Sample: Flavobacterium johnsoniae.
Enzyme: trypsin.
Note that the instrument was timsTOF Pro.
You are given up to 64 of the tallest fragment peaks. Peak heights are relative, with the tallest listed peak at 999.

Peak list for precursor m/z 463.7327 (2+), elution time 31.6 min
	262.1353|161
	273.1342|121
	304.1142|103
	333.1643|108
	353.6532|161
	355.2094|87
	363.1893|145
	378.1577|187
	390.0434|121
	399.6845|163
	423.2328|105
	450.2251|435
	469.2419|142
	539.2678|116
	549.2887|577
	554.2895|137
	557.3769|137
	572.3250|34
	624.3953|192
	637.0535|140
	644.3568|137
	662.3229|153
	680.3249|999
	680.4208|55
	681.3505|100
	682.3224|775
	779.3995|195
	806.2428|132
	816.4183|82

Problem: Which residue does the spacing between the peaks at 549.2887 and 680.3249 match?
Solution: The gap equals 131.0362 and corresponds to methionine (M), which has a residue mass of 131.0405.

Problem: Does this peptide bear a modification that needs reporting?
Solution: Negative.

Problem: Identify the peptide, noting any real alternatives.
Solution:
  FVMVSTDK	good, 90%

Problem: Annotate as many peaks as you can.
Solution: y2 262.1353 | internal-STD 304.1142 | y3 363.1893 | y4 450.2251 | y5 549.2887 | y6-H2O 662.3229 | y6 680.3249 | y7 779.3995

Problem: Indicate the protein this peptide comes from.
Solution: Polysaccharide biosynthesis protein (BKM63_02995, A0A1J7CBR6), residues 432 to 439 (shared; other genes: 1).

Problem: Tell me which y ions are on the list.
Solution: y2, y3, y4, y5, y6 and y7.